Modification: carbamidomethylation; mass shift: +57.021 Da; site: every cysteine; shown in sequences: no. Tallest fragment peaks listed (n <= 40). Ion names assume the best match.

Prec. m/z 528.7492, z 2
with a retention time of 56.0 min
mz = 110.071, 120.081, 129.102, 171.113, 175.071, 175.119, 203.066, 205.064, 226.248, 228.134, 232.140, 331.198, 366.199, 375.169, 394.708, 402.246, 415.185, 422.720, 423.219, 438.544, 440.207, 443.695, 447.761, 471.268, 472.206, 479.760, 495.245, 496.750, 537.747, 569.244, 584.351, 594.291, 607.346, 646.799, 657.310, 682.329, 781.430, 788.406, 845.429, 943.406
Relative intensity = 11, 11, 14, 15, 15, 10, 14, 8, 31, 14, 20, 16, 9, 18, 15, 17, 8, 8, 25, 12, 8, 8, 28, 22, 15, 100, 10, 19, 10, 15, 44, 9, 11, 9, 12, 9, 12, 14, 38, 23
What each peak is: y(1) +R at 175.119; y(2) +G at 232.140; y(4) +GL at 402.246; y(5) +S[Phospho] at 569.244; y(6) +L at 682.329; y(7)^2 +M[Oxidation] at 415.185; y(8)^2 +G at 443.695; y(9) +G at 943.406; y(9)^2 at 472.206; b(2) +LG at 171.113; b(3) +G at 228.134; b(4) +M[Oxidation] at 375.169; y(5)-H3PO4 at 471.268; y(6)-H3PO4 at 584.351; y(7)-H3PO4^2 at 366.199; y(8)-H3PO4 at 788.406; y(8)-H3PO4^2 at 394.708; y(9)-H3PO4 at 845.429; y(9)-H3PO4^2 at 423.219; y(9)-CH4SO^2 at 440.207; parent-H3PO4^2 at 479.760; parent-CH4SO^2 at 496.750; int. GM[Oxidation] at 205.064
Ranking:
1) LGGM[Oxidation]LS[Phospho]GLGR, 99%
Mods: oxidation on M4 and phosphorylation on S6
Molecular formula: C40H74N13O16PS
Calculated monoisotopic mass: 1055.4835 Da
Intensity explained: 67%
Bond coverage: 8 of 9
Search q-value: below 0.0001
Precursor neutral mass: 1055.484 Da
Residues whose order the peaks leave open: G7-L8

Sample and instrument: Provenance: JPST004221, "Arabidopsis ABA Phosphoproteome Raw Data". The sample originates from Arabidopsis thaliana. Sample details: strain: Col-0; genotype: wild type; material: root; treatment: abscisic acid (ABA); dose: 50 µM; time: 0 min; extract: phosphopeptide enrichment (HAMMOC). Protease used: trypsin. MS/MS on Q Exactive, fragmentation by HCD.